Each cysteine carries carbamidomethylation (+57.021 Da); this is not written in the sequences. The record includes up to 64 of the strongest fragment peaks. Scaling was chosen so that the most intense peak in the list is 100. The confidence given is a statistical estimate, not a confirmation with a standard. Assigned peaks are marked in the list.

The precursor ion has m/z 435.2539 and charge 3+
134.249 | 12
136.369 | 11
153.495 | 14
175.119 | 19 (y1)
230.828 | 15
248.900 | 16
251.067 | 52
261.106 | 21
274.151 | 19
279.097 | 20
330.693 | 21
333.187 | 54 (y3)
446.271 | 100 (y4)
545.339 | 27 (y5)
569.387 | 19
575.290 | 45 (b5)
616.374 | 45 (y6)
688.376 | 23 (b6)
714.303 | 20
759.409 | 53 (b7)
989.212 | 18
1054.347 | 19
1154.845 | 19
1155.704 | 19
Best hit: GFRDVIAVLSAR
Probability correct: 99%
PTMs: none
Elemental formula: C58H98N18O16
Bond coverage: 6 of 11
Protein: Transcriptional regulator, putative (MSMEG_3360, A0QXM9)
Position in protein: 127-138
Species: Mycolicibacterium smegmatis
Neutral mass: 1302.740 Da

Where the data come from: The sample analysed here came from Mycolicibacterium smegmatis. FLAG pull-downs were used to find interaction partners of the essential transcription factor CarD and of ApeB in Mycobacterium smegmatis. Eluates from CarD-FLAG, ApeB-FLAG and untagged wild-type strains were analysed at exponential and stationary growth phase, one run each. Anti-FLAG M2 resin immunoprecipitation from lysates, elution with 3x FLAG peptide, tryptic digestion; nanoLC on Acclaim PepMap100 50 cm column coupled to Orbitrap Fusion Lumos, label-free. Proteins were subjected to digestion with trypsin. Precursors were fragmented using HCD; instrument: Orbitrap Fusion Lumos.